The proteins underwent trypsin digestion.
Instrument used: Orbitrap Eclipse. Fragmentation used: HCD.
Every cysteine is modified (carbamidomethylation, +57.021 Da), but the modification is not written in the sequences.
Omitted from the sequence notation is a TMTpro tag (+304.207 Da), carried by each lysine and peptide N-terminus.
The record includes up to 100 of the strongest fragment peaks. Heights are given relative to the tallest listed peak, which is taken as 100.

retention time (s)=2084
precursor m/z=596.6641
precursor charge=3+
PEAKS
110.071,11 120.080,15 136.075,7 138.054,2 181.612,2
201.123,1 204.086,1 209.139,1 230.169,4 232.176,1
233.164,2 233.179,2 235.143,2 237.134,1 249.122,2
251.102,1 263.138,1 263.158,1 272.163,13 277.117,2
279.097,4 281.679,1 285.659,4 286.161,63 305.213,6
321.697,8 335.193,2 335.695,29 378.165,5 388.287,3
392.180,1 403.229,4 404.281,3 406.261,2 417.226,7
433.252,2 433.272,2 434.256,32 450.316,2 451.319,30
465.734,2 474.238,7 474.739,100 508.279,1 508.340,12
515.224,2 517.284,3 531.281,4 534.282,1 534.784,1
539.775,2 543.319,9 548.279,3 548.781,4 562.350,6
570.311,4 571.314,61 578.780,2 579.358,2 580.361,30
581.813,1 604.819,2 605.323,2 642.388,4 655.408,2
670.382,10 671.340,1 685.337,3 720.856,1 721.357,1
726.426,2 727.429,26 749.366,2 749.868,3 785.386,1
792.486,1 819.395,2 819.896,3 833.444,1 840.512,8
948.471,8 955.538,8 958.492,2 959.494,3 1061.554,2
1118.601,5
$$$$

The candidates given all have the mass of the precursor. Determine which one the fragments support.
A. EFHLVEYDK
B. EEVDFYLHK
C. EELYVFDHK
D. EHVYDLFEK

Option D, EHVYDLFEK. A count of matched b and y ions gives 2 for A, 2 for B, 2 for C and 18 for D.

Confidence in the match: confident
Labelled peaks:
ion	m/z
y1 +K	451.319
y2 +E	580.361
y3 +F	727.429
y4 +L	840.512
y5 +D	955.538
y6 +Y	1118.601
b1 +E	434.256
b2 +H	571.314
b2^2	286.161
b3 +V	670.382
b3^2	335.695
b4 +Y	833.444
b4^2	417.226
b5 +D	948.471
b5^2	474.739
b6 +L	1061.554
b6^2	531.281
b7^2 +F	604.819
y2-18	562.350
y2-18^2	281.679
b5-18^2	465.734
a1	406.261
a2	543.319
a3	642.388
int(HV-28)	209.139
int(VY-28)	235.143
int(HV)	237.134
int(FE-28)	249.122
int(YD-28)	251.102
int(VY)	263.138
int(FE)	277.117
int(YD)	279.097
int(VYD)	378.165
int(YDL)	392.180
int(HVYD)	515.224
immonium H	110.071
immonium F	120.080
immonium Y	136.075
cleaved tag	305.213
b7^2 isotope	605.323